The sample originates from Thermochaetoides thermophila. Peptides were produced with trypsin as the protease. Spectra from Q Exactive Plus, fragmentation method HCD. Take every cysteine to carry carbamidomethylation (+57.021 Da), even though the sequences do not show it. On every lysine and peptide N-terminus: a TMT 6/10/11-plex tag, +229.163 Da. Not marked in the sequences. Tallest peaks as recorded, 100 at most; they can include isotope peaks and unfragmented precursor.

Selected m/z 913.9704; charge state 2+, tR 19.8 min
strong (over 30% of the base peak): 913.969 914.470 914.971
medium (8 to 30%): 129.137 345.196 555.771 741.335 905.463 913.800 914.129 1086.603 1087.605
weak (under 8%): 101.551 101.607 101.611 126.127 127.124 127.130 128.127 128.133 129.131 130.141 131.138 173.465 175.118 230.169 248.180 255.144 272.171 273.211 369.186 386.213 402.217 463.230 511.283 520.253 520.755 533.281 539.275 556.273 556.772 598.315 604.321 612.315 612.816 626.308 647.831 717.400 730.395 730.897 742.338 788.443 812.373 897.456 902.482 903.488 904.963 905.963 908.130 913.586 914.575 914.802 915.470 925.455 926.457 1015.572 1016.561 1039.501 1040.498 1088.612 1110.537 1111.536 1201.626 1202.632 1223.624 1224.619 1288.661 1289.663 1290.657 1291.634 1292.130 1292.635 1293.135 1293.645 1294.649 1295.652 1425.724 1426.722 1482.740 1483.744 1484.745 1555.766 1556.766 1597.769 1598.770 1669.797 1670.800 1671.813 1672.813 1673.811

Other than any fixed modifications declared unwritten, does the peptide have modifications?
Negative.

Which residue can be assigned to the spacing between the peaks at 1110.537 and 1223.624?
The residue mass of leucine or isoleucine (L/I) is 113.084, which matches the gap of 113.087.

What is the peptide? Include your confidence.
1. DGHSDAINALAFNPR - 99%

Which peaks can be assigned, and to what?
126.127 → reporter ion
127.124 → reporter ion
127.130 → reporter ion
128.127 → reporter ion
128.133 → reporter ion
129.131 → reporter ion
129.137 → reporter ion
130.141 → reporter ion
131.138 → reporter ion
175.118 → y1
230.169 → intact tag
255.144 → y2-NH3
272.171 → y2
345.196 → b1
369.186 → y3-NH3
386.213 → y3
402.217 → b2
463.230 → b7^2
511.283 → a3
520.253 → b8^2
520.755 → b8^2 isotope
533.281 → y4
539.275 → b3
555.771 → b9^2
556.273 → b9^2 isotope
556.772 → b9^2 2nd isotope
598.315 → a4
604.321 → y5
612.315 → b10^2
612.816 → b10^2 isotope
626.308 → b4
647.831 → b11^2
717.400 → y6
741.335 → b5
742.338 → b5 isotope
788.443 → y7
812.373 → b6
897.456 → a7
902.482 → y8
903.488 → y8 isotope
904.963 → precursor-H2O^2
905.463 → precursor-NH3^2
905.963 → precursor-NH3^2 isotope
913.969 → precursor^2
914.470 → precursor^2 isotope
914.971 → precursor^2 2nd isotope
915.470 → precursor^2 3rd isotope
925.455 → b7
926.457 → b7 isotope
1015.572 → y9
1039.501 → b8
1040.498 → b8 isotope
1086.603 → y10
1087.605 → y10 isotope
1088.612 → y10 2nd isotope
1110.537 → b9
1111.536 → b9 isotope
1201.626 → y11
1202.632 → y11 isotope
1223.624 → b10
1224.619 → b10 isotope
1288.661 → y12
1289.663 → y12 isotope
1290.657 → y12 2nd isotope
1294.649 → b11
1295.652 → b11 isotope
1425.724 → y13
1426.722 → y13 isotope
1482.740 → y14
1483.744 → y14 isotope
1484.745 → y14 2nd isotope
1555.766 → b13
1556.766 → b13 isotope

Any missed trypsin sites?
There are none.

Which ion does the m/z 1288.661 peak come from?
m/z 1288.661 is due to y12, that is, the last 12 residues (SDAINALAFNPR), charge 1+.

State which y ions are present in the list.
y1, y2, y3, y4, y5, y6, y7, y8, y9, y10, y11, y12, y13 and y14.

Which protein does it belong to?
Histone-binding protein RBBP4-like N-terminal domain-containing protein (CTHT_0028490, G0S7Q9, Chaetomium thermophilum), residues 284 to 298.